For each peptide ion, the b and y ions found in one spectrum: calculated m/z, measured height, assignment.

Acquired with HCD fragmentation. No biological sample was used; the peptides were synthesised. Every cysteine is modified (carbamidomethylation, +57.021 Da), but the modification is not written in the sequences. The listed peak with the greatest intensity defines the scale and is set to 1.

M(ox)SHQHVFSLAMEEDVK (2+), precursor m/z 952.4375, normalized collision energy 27
• 246.181=0.25 <y2>
• 490.251=0.20 <y4>
• 500.192=0.29 <b4>
• 577.774=0.16 <b10²⁺>
• 736.320=0.23 <b6>
• 829.851=1.00 <b14²⁺>
• 835.404=0.54 <y14²⁺>
• 879.385=0.24 <b15²⁺>
• 970.420=0.15 <b8>
• 1083.504=0.15 <b9>
• 1168.555=0.34 <y10>
• 1404.683=0.21 <y12>
• 1658.694=0.17 <b14>

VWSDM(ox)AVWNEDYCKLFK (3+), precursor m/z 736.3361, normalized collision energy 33
• 147.113=0.52 <y1>
• 204.136=0.02 <y3²⁺>
• 286.155=0.88 <b2>
• 294.181=0.60 <y2>
• 348.199=0.03 <y5²⁺>
• 373.187=0.06 <b3>
• 407.265=0.32 <y3>
• 429.731=0.07 <y6²⁺>
• 487.244=0.05 <y7²⁺>
• 488.214=0.03 <b4>
• 535.360=0.29 <y4>
• 608.787=0.06 <y9²⁺>
• 635.249=0.07 <b5>
• 695.391=0.36 <y5>
• 701.827=0.16 <y10²⁺>
• 706.286=0.29 <b6>
• 751.361=0.12 <y11²⁺>
• 786.879=0.13 <y12²⁺>
• 805.355=0.05 <b7>
• 858.454=0.45 <y6>
• 917.911=0.05 <y14²⁺>
• 961.427=0.11 <y15²⁺>
• 973.481=0.40 <y7>
• 1102.524=0.41 <y8>
• 1216.567=0.67 <y9>
• 1402.646=1.00 <y10>
• 1501.714=0.17 <y11>
• 1572.752=0.06 <y12>

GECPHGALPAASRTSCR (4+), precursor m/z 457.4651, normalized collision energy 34
• 175.119=0.14 <y1>
• 187.071=0.15 <b2>
• 335.835=0.20 <y9³⁺>
• 383.685=0.03 <y6²⁺>
• 419.203=0.14 <y7²⁺>
• 454.722=0.34 <y8²⁺>
• 461.902=0.89 <y13³⁺>
• 494.253=0.13 <y14³⁺>
• 503.248=0.94 <y9²⁺>
• 523.229=0.08 <y4>
• 547.596=0.05 <y15³⁺>
• 559.790=0.11 <y10²⁺>
• 595.309=0.17 <y11²⁺>
• 623.820=1.00 <y12²⁺>
• 692.349=0.26 <y13²⁺>
• 709.272=0.08 <b7>
• 740.875=0.04 <y14²⁺>
• 822.356=0.03 <b8>
• 837.400=0.02 <y7>

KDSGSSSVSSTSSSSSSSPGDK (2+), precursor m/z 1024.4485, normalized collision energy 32
• 147.113=0.04 <y1>
• 244.129=0.15 <b2>
• 262.140=0.10 <y2>
• 319.161=0.08 <y3>
• 331.161=0.08 <b3>
• 416.214=1.00 <y4>
• 503.246=0.19 <y5>
• 562.247=0.12 <b6>
• 590.278=0.10 <y6>
• 649.279=0.11 <b7>
• 677.310=0.09 <y7>
• 748.347=0.31 <b8>
• 764.342=0.13 <y8>
• 835.379=0.10 <b9>
• 851.374=0.11 <y9>
• 938.406=0.13 <y10>
• 960.401=0.07 <y21²⁺>
• 1025.438=0.21 <y11>
• 1126.486=0.10 <y12>
• 1213.518=0.19 <y13>
• 1300.550=0.50 <y14>
• 1399.618=0.11 <y15>
• 1486.650=0.12 <y16>
• 1573.682=0.11 <y17>
• 1632.683=0.16 <b18>
• 1804.768=0.07 <y20>
• 1901.784=0.08 <b21>
• 1919.795=0.11 <y21>

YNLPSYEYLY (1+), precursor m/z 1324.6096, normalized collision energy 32
• 182.081=0.02 <y1>
• 278.114=1.00 <b2>
• 295.165=0.07 <y2>
• 391.198=0.32 <b3>
• 458.229=0.03 <y3>
• 488.250=0.03 <b4>
• 575.282=0.04 <b5>
• 738.346=0.08 <b6>
• 867.388=0.18 <b7>
• 934.419=0.11 <y7>
• 1030.452=0.11 <b8>
• 1047.503=0.02 <y8>
• 1143.536=0.02 <b9>

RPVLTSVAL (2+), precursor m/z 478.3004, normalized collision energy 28
• 132.102=0.42 <y1>
• 203.139=0.47 <y2>
• 302.207=0.01 <y3>
• 327.700=0.02 <b6²⁺>
• 353.230=0.02 <b3>
• 377.235=0.05 <b7²⁺>
• 466.314=0.04 <b4>
• 567.361=0.05 <b5>
• 654.393=0.49 <b6>
• 753.462=1.00 <b7>
• 824.499=0.61 <b8>

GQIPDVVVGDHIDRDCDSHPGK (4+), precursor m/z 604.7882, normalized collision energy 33
• 147.113=0.10 <y1>
• 186.087=1.00 <b2>
• 204.134=0.07 <y2>
• 299.171=0.11 <b3>
• 301.187=0.48 <y3>
• 525.278=0.09 <y5>
• 536.899=0.02 <y14³⁺>
• 569.922=0.03 <y15³⁺>
• 602.944=0.03 <y16³⁺>
• 650.291=0.03 <y11²⁺>
• 674.310=0.05 <y18³⁺>
• 706.660=0.30 <y19³⁺>
• 718.820=0.15 <y12²⁺>
• 744.355=0.04 <y20³⁺>
• 800.336=0.02 <y7>
• 804.845=0.28 <y14²⁺>
• 854.379=0.33 <y15²⁺>
• 903.913=0.27 <y16²⁺>
• 953.447=0.13 <y17²⁺>
• 1010.961=0.14 <y18²⁺>

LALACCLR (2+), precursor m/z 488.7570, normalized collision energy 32
• 175.119=0.09 <y1>
• 185.128=0.60 <b2>
• 288.203=0.04 <y2>
• 298.213=0.10 <b3>
• 304.636=0.07 <y4²⁺>
• 340.154=0.04 <y5²⁺>
• 369.250=0.01 <b4>
• 396.696=0.08 <y6²⁺>
• 432.215=0.01 <y7²⁺>
• 448.234=0.11 <y3>
• 608.264=0.58 <y4>
• 679.301=1.00 <y5>
• 792.385=0.91 <y6>
• 863.423=0.44 <y7>

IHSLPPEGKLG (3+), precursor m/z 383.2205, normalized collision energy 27
• 189.123=0.08 <y2>
• 251.150=0.37 <b2>
• 274.663=0.12 <b5²⁺>
• 300.671=0.15 <y6²⁺>
• 317.218=0.09 <y3>
• 323.190=0.02 <b6²⁺>
• 338.182=0.52 <b3>
• 349.198=0.24 <y7²⁺>
• 374.240=0.36 <y4>
• 451.266=1.00 <b4>
• 503.282=0.31 <y5>
• 548.319=0.22 <b5>
• 600.335=0.93 <y6>
• 697.388=0.04 <y7>

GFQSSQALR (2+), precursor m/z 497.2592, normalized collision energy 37
• 175.119=0.31 <y1>
• 205.097=0.17 <b2>
• 244.153=0.01 <y4²⁺>
• 287.669=0.01 <y5²⁺>
• 288.203=0.11 <y2>
• 333.156=0.03 <b3>
• 359.240=0.22 <y3>
• 420.188=0.01 <b4>
• 487.299=0.12 <y4>
• 574.331=0.37 <y5>
• 661.363=1.00 <y6>
• 789.421=0.46 <y7>

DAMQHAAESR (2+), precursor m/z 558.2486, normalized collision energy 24
• 175.119=0.16 <y1>
• 187.071=0.12 <b2>
• 262.151=0.73 <y2>
• 318.112=0.21 <b3>
• 335.667=0.25 <y6²⁺>
• 391.194=0.24 <y3>
• 399.696=0.24 <y7²⁺>
• 446.170=0.12 <b4>
• 462.231=0.35 <y4>
• 465.217=0.72 <y8²⁺>
• 500.735=0.67 <y9²⁺>
• 533.268=0.77 <y5>
• 583.229=0.31 <b5>
• 654.266=0.22 <b6>
• 670.327=1.00 <y6>
• 725.304=0.11 <b7>
• 798.385=0.35 <y7>
• 854.346=0.51 <b8>
• 929.426=0.10 <y8>

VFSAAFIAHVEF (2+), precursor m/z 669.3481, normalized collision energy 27
• 166.086=0.25 <y1>
• 247.144=0.66 <b2>
• 295.129=0.02 <y2>
• 334.176=0.24 <b3>
• 405.213=0.05 <b4>
• 472.753=0.03 <b9²⁺>
• 476.250=0.10 <b5>
• 531.256=0.27 <y4>
• 586.809=0.05 <b11²⁺>
• 602.293=0.25 <y5>
• 619.814=0.03 <y11²⁺>
• 623.319=0.03 <b6>
• 715.377=0.22 <y6>
• 862.446=0.40 <y7>
• 933.483=0.36 <y8>
• 944.499=0.07 <b9>
• 1004.520=0.19 <y9>
• 1043.567=0.06 <b10>
• 1091.552=1.00 <y10>
• 1172.610=0.08 <b11>
• 1238.620=0.10 <y11>

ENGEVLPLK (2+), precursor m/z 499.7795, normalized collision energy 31
• 147.113=0.16 <y1>
• 244.093=0.04 <b2>
• 260.197=0.08 <y2>
• 301.114=0.02 <b3>
• 357.250=1.00 <y3>
• 430.157=0.01 <b4>
• 470.334=0.36 <y4>
• 529.225=0.01 <b5>
• 569.402=0.30 <y5>
• 642.309=0.01 <b6>
• 698.445=0.05 <y6>
• 755.466=0.25 <y7>
• 869.509=0.03 <y8>

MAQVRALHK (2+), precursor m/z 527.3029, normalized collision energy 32
• 147.113=1.00 <y1>
• 203.085=0.11 <b2>
• 284.172=0.29 <y2>
• 331.143=0.11 <b3>
• 426.264=0.22 <y7²⁺>
• 454.250=0.44 <b8²⁺>
• 461.783=0.17 <y8²⁺>
• 586.313=0.08 <b5>
• 624.394=0.10 <y5>
• 657.350=0.14 <b6>
• 723.462=0.12 <y6>
• 770.434=0.83 <b7>
• 851.521=0.25 <y7>
• 907.493=0.73 <b8>
• 922.558=0.14 <y8>